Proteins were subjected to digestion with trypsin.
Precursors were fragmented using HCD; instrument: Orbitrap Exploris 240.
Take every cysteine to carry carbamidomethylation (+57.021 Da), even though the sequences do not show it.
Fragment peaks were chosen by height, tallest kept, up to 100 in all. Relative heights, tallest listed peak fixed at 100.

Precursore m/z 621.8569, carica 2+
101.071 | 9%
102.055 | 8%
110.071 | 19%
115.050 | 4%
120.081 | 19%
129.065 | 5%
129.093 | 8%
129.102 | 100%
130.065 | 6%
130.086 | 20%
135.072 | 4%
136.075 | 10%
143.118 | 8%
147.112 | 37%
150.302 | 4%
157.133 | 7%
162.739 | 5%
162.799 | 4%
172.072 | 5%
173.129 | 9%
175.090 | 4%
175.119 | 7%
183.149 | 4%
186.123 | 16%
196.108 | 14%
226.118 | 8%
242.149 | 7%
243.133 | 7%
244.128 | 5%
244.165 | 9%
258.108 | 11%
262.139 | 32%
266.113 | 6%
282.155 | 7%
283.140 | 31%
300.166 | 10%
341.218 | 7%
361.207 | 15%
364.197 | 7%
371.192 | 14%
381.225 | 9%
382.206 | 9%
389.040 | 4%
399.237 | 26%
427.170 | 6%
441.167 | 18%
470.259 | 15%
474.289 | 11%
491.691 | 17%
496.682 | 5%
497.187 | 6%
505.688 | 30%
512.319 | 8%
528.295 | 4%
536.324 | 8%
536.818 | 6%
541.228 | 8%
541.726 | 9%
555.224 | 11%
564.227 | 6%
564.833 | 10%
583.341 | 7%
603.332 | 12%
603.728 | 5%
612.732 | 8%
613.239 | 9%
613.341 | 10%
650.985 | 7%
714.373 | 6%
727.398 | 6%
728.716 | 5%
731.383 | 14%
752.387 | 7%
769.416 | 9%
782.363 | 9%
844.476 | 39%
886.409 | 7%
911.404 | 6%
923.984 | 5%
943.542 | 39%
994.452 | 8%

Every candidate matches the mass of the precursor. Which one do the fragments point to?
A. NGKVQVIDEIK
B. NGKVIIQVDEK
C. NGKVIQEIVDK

Answer: C
b and y ions that find a matching peak: 8 for A, 10 for B and 15 for C.

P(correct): 99%
Annotation:
y1: 147.112
y2: 262.139
y3: 361.207
y4: 474.289
y5: 603.332
y6: 731.383
y7: 844.476
y8: 943.542
y9^2: 536.324
y10^2: 564.833
b2: 172.072
b3: 300.166
b4: 399.237
b5: 512.319
b7: 769.416
y1-18: 129.102
y1-17: 130.086
y2-18: 244.128
y6-17: 714.373
b3-18: 282.155
b3-17: 283.140
b4-18: 381.225
b4-17: 382.206
b7-17: 752.387
precursor-17^2: 613.341
internal VIQ: 341.218
internal IQE: 371.192
internal VIQE: 470.259
immonium Q: 101.071
immonium E: 102.055